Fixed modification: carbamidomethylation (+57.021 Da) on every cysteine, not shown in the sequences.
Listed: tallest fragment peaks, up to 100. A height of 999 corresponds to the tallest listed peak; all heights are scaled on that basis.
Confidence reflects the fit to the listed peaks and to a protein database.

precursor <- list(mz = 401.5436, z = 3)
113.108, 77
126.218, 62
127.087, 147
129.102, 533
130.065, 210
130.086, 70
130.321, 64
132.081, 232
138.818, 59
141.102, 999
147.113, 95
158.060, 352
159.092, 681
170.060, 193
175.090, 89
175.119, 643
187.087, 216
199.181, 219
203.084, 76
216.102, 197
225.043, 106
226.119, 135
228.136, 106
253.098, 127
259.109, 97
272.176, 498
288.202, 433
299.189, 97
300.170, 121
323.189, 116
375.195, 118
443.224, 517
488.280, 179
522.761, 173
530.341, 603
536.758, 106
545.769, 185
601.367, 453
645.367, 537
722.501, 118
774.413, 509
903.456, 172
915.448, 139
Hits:
#1 LWEEDKNLR (99%)
Mods: none
Theoretical neutral mass: 1201.6091 Da
Source protein: Telomeric repeat-binding factor 1 (TERF1, P54274)
Species: Homo sapiens
Observed mass: 1201.609 Da
Residues the ladder does not order: L1-W2, K6-N7
Peaks accounted for:
175.119 y1 +R
288.202 y2 +L
530.341 y4 +KN
645.367 y5 +D
323.189 y5^2+
774.413 y6 +E
903.456 y7 +E
300.170 b2 +LW
443.224 y7-H2O^2+
536.758 y8-NH3^2+
272.176 a2
228.136 int NL
159.092 immonium W

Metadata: The biological source of the sample is Homo sapiens. Fragmentation = HCD.